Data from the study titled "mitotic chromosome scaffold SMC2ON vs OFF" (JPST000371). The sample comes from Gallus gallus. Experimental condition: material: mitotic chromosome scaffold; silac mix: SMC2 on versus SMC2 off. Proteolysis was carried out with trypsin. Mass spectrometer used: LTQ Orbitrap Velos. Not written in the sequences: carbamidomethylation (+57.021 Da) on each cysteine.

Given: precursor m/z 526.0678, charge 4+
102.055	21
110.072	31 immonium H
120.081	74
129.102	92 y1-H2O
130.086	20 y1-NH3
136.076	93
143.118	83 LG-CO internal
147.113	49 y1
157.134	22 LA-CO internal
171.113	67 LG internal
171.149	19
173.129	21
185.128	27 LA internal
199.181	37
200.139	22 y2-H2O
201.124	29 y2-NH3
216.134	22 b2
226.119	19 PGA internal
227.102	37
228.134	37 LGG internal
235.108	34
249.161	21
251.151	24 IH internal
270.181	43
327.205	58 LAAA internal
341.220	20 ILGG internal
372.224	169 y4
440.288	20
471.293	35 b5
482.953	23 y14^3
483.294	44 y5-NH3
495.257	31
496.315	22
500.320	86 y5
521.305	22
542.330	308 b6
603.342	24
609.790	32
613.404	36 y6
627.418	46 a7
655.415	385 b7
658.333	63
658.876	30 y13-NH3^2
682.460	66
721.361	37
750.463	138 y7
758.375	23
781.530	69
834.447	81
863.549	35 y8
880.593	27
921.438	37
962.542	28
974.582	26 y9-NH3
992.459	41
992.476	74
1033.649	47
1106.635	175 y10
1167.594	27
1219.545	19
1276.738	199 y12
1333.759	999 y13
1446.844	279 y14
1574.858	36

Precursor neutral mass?
Neutral mass = 4 × (m/z − 1.00728) = 2100.242 Da.

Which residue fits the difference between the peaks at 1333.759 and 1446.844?
The spacing of 113.085 matches leucine or isoleucine (L/I), whose residue mass is 113.084.

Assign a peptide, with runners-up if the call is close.
1. SKLAAAILGGIDQIHIKPGAK, probability 99%